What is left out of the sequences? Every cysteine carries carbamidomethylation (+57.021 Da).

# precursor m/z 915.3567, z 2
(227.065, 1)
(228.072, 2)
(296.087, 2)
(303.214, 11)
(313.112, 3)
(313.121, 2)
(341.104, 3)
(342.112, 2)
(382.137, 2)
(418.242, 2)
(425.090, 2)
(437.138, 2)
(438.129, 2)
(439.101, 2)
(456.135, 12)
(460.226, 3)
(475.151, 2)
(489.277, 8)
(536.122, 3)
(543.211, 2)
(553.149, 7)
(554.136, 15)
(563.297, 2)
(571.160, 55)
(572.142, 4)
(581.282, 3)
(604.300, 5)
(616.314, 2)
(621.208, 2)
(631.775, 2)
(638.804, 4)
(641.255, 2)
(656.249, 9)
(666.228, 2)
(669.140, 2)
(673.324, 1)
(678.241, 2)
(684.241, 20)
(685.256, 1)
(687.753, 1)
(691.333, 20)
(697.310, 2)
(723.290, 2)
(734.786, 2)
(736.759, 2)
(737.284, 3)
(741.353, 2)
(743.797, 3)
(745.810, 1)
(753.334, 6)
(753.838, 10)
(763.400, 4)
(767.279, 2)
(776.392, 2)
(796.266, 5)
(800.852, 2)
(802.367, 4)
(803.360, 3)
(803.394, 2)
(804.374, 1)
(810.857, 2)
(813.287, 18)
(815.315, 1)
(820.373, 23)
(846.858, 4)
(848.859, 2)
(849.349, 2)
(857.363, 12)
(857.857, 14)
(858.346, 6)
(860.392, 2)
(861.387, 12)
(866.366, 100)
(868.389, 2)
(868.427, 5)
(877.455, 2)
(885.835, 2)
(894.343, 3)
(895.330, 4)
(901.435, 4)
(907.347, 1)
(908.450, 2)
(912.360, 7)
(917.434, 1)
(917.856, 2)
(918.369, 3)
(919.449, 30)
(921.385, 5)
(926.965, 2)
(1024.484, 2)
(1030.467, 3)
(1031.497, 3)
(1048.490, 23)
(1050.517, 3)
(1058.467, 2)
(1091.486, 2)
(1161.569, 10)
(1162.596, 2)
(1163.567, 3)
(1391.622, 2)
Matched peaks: 303.214 y2 +KR; 418.242 y3 +D; 489.277 y4 +A; 604.300 y5 +D; 691.333 y6 +S; 820.373 y7 +E; 919.449 y8 +V; 460.226 y8++; 1048.490 y9 +E; 1161.569 y10 +I; 581.282 y10++; 638.804 y11++ +D; 1391.622 y12 +D; 753.334 y13++ +N; 810.857 y14++ +D; 669.140 b5; 673.324 y6-H2O; 802.367 y7-H2O; 803.360 y7-NH3; 901.435 y8-H2O; 1030.467 y9-H2O; 227.065 b2-H3PO4; 341.104 b3-H3PO4; 456.135 b4-H3PO4; 571.160 b5-H3PO4; 684.241 b6-H3PO4; 813.287 b7-H3PO4; 912.360 b8-H3PO4; 866.366 precursor-H3PO4++; 753.838 y13++ isotope
Best hit: (ac)-S(ph)DNDDIEVESDADKR, probability 99%
Modifications: acetylation on the N-terminus and phosphorylation on S1; Calculated monoisotopic mass: 1828.7000 Da; Mass error: -0.6 ppm; Share of listed intensity explained: 65%; Cleavages seen: 13 of 14; Protein: Isoform 2 of Protein max (MAX, P61244-2); Protein positions: 2-16; Organism: Homo sapiens; Residues whose order the peaks leave open: K14-R15

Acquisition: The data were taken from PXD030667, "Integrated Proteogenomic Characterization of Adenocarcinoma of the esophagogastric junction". The sample was taken from Homo sapiens. Protease used: trypsin. Instrument | autoflex.